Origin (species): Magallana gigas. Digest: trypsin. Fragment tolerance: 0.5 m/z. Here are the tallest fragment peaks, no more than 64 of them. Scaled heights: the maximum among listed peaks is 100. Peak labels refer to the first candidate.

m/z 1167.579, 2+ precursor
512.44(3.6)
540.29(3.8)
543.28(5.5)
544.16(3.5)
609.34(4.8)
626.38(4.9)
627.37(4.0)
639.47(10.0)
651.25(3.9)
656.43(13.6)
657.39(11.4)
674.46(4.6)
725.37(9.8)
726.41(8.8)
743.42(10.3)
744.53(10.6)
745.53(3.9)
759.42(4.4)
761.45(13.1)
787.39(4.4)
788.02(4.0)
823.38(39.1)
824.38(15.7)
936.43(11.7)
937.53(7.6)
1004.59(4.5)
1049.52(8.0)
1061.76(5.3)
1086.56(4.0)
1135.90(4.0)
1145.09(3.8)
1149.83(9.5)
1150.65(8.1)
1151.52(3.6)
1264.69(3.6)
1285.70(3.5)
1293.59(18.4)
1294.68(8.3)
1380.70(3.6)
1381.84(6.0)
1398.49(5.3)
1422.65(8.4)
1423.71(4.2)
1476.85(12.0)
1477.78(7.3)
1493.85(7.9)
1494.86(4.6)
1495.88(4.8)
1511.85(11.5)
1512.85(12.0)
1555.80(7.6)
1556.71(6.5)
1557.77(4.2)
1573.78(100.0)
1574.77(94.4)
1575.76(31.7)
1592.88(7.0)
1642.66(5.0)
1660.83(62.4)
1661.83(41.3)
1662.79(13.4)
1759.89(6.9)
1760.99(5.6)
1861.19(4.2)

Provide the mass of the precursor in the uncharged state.
2333.143 Da, from (m/z − 1.00728) × 2.

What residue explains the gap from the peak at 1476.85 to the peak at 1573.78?
A gap of 96.93 fits proline (P), residue mass 97.05.

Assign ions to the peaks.
1573.78 y14, 1574.77 y14 isotope, 1660.83 y15, 1661.83 y15 isotope, 823.38 y7, 824.38 y7 isotope, 656.43 b6-H2O, 761.45 b7, 1476.85 y13, 1512.85 b14 isotope, 936.43 y8, 1511.85 b14, 744.53 b7-NH3, 743.42 b7-H2O, 1049.52 y9, 1493.85 b14-H2O, 1555.80 y14-H2O, 1477.78 y13 isotope, 1759.89 y16, 1381.84 b13-NH3, 1760.99 y16 isotope, 1061.76 y19++, 674.46 b6, 1004.59 y18++, 787.39 y14++, 651.25 y5, 745.53 b7-NH3 isotope, 1380.70 b13-H2O, 1264.69 y11, 1285.70 b12

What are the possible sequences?
VLNFTVSPPDNTLIGDDM[Oxidation]EIK
Est. probability: 0.99

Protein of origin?
Transglutaminase-like domain-containing protein (A0A8W8K4D7), residues 547 to 567; the same sequence is also encoded elsewhere (other genes: 4).